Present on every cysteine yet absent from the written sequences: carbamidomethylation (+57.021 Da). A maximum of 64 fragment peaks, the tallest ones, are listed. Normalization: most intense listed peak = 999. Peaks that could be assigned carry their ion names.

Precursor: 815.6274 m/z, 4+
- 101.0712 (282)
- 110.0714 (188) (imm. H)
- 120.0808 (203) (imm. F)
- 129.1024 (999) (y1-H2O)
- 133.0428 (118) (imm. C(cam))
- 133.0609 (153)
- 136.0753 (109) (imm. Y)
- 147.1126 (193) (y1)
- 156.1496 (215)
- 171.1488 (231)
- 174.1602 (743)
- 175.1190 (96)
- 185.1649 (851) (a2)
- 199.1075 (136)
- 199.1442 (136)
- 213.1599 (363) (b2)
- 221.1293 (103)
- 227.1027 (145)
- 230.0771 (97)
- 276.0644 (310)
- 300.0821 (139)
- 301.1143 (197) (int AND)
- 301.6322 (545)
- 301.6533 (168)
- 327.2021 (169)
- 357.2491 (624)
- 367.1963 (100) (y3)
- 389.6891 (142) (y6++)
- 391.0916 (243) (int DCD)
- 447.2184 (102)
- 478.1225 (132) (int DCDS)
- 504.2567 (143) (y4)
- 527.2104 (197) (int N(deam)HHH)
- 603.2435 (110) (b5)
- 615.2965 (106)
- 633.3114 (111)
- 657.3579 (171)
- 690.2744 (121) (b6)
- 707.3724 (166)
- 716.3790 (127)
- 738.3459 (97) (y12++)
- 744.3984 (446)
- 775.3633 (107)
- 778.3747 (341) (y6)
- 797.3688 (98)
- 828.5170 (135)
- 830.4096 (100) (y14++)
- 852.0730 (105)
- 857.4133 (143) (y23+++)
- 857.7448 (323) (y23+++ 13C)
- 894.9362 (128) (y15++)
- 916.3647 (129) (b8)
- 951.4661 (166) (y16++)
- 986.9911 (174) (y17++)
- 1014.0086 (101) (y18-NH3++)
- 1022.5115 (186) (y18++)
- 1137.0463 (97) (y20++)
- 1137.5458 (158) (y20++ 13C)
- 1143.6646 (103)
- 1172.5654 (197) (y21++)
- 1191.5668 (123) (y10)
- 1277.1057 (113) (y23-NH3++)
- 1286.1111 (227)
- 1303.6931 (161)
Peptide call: IVDCDSPEANDAALEALHFINAN(deam)HHHGYK (0.65) / IVDCDSPEANDAALEALHFIN(deam)ANHHHGYK (0.30)

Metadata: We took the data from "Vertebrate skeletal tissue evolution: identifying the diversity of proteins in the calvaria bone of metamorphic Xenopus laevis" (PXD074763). The sample analysed here came from Xenopus laevis. The sample: material: calvaria bone (frontoparietal); time: stage NF60 (metamorphic tadpole). The protease here was trypsin. MS instrument: Q Exactive HF-X | fragmentation: HCD.